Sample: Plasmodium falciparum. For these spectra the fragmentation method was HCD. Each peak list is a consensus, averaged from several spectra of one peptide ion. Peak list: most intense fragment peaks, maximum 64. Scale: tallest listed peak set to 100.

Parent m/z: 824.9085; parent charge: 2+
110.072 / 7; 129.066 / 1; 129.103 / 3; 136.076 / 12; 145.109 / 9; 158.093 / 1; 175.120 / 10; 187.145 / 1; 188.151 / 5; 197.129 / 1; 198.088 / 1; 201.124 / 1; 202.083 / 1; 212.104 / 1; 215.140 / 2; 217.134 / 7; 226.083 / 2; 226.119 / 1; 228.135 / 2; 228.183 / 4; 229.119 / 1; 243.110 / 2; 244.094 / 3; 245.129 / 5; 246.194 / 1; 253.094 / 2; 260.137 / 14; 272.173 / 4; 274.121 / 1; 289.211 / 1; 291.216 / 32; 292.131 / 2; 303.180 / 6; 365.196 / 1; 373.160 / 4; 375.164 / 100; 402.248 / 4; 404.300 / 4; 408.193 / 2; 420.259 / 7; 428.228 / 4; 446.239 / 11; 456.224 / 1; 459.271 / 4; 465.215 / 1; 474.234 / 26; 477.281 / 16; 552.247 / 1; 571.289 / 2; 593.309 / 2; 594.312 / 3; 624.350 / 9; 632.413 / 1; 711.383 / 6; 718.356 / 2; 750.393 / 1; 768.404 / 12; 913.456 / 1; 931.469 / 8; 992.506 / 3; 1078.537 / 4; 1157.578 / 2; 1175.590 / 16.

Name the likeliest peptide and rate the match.
(itraq4)-DDVPFYGSFGEK(itraq4)
Confidence: 99%
Alternatives: none

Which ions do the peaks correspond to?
{"imm(Y)": 136.08, "tag ion": 145.11, "internal VP": 197.13, "internal PF-CO": 217.13, "internal PF": 245.13, "b1+": 260.14, "internal GSF-H2O": 274.12, "y1+": 291.22, "internal GSF": 292.13, "b2+": 375.16, "y2-H2O+": 402.25, "internal PFY": 408.19, "y2+": 420.26, "a3+": 446.24, "b3-H2O+": 456.22, "y3-H2O+": 459.27, "internal PFYG": 465.22, "b3+": 474.23, "y3+": 477.28, "internal PFYGS": 552.25, "b4+": 571.29, "y4+": 624.35, "y5+": 711.38, "b5+": 718.36, "y6-H2O+": 750.39, "y6+": 768.40, "y7-H2O+": 913.46, "y7+": 931.47, "y8+": 1078.54, "y9-H2O+": 1157.58, "y9+": 1175.59}

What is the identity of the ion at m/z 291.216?
The m/z 291.216 peak is y1+, meaning the last residue (K), charge 1+.

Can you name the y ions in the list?
y1, y2, y3, y4, y5, y6, y7, y8 and y9.